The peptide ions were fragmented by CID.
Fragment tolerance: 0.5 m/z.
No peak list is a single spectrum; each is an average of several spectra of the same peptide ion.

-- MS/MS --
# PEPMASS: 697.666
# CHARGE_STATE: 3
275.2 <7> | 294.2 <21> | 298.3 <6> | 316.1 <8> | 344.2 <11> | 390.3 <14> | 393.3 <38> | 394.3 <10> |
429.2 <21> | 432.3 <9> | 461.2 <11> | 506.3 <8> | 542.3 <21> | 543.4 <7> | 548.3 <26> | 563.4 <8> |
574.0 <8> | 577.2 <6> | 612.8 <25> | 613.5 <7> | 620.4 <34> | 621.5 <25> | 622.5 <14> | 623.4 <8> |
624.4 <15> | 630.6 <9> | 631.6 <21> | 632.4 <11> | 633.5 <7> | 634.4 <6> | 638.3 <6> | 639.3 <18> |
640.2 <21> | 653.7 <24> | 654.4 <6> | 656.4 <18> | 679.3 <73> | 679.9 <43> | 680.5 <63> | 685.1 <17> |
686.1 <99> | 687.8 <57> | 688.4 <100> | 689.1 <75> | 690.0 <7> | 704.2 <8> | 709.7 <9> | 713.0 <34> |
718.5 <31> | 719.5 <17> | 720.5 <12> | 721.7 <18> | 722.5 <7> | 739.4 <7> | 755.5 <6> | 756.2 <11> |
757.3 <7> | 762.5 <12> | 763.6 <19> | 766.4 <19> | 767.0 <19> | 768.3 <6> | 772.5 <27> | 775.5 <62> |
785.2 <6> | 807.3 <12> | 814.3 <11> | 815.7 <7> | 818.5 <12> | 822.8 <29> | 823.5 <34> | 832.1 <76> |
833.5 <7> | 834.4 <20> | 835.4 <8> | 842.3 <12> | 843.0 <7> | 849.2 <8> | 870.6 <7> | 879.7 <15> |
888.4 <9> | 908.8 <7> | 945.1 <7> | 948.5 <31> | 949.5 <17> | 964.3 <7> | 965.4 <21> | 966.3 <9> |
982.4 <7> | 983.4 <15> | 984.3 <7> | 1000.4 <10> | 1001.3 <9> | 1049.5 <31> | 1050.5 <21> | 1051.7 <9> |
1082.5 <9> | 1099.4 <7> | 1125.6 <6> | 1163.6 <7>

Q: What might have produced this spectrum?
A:
- DSLILNENNNDSLTSADQK (prob. 0.99)

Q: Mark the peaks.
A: 275.2 -> y2, 390.3 -> y3, 461.2 -> y4, 548.3 -> y5, 762.5 -> y7, 849.2 -> y8, 653.7 -> y12²⁺, 718.5 -> y13²⁺, 775.5 -> y14²⁺, 832.1 -> y15²⁺, 888.4 -> y16²⁺, 945.1 -> y17²⁺, 316.1 -> b3, 429.2 -> b4, 542.3 -> b5, 656.4 -> b6, 772.5 -> b14²⁺, 298.3 -> b3-H2O, 638.3 -> b6-H2O, 639.3 -> b6-NH3, 768.3 -> b7-NH3, 713.0 -> b13-H2O²⁺, 543.4 -> b5 iso1

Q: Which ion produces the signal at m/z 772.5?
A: The signal at m/z 772.5 is annotated b14²⁺: the first 14 residues (DSLILNENNNDSLT), charge 2+.

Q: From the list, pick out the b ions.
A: b3, b4, b5, b6 and b14.